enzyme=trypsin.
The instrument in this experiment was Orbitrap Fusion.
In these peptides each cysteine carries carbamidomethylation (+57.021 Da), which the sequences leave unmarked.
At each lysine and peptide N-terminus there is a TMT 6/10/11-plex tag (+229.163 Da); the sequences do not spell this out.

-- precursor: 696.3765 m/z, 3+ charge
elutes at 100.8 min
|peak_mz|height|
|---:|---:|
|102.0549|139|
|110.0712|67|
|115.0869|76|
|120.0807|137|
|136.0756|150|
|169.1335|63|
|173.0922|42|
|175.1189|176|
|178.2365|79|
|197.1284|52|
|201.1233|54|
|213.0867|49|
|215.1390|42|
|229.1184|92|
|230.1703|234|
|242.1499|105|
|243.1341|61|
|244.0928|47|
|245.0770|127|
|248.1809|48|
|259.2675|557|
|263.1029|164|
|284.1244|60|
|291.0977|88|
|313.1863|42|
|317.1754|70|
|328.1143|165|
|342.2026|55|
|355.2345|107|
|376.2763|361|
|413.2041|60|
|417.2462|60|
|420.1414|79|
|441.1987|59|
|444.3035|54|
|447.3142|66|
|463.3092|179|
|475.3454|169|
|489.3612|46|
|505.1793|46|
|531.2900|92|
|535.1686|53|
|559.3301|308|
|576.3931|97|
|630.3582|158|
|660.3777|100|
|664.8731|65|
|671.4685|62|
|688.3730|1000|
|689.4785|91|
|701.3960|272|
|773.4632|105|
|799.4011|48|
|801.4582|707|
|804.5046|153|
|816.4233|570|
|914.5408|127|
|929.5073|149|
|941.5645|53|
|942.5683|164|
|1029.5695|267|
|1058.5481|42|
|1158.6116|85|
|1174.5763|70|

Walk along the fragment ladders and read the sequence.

Precursor at m/z 696.3765 and 3+, hence neutral mass 2086.108 Da.

The y series is read from the C-terminus and starts from water plus a proton (19.018):
y1 175.1189: +156.1011 = R
y3 417.2462: +242.1273 = a mass that would fit E + L/I
y4 531.2900: +114.0438 = N
y5 630.3582: +99.0682 = V
y6 701.3960: +71.0378 = A
y7 816.4233: +115.0273 = maybe D
y8 929.5073: +113.0840 = L/I
y9 1058.5481: +129.0408 = E
Subtract the last y ion from the whole peptide (MH+): 1028.57 = unidentified residues

b series read N-terminus first; origin at a proton (1.007):
b2 444.3035: +443.2962 = a mass that would fit L/I + T, after taking off the terminal +229.16
b3 559.3301: +115.0266 = D
b4 688.3730: +129.0429 = E
b5 801.4582: +113.0852 = L/I
b6 914.5408: +113.0826 = L/I
b7 1029.5695: +115.0287 = maybe D
b8 1158.6116: +129.0421 = E

That gives <gap 443.2962>DELL<gap 115.0287>EL<gap 115.0273>AVN<gap 242.1273>R; these steps do not settle the rest. Leu and Ile weigh the same, so both are written L.

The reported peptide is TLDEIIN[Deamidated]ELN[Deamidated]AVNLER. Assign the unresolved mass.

- [TMT6plex]-TL: calculated 443.295, observed 443.2962
- N[Deamidated]: calculated 115.027, observed 115.0287
- N[Deamidated]: calculated 115.027, observed 115.0273
- LE: calculated 242.127, observed 242.1273
Whole peptide: calculated 2086.100 Da, measured 2086.108.

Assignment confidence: 0.98
Peak labels: 175.12 -> y1, 417.25 -> y3, 531.29 -> y4, 630.36 -> y5, 701.40 -> y6, 816.42 -> y7, 929.51 -> y8, 1058.55 -> y9, 444.30 -> b2, 559.33 -> b3, 688.37 -> b4, 801.46 -> b5, 914.54 -> b6, 1029.57 -> b7, 1158.61 -> b8, 799.40 -> y7-NH3, 660.38 -> a4, 773.46 -> a5, 201.12 -> internal LD-CO, 215.14 -> internal EI-CO, 229.12 -> internal LD, 243.13 -> internal EI, 245.08 -> internal DE, 342.20 -> internal IIN[Deamidated], 102.05 -> imm. E, 230.17 -> whole tag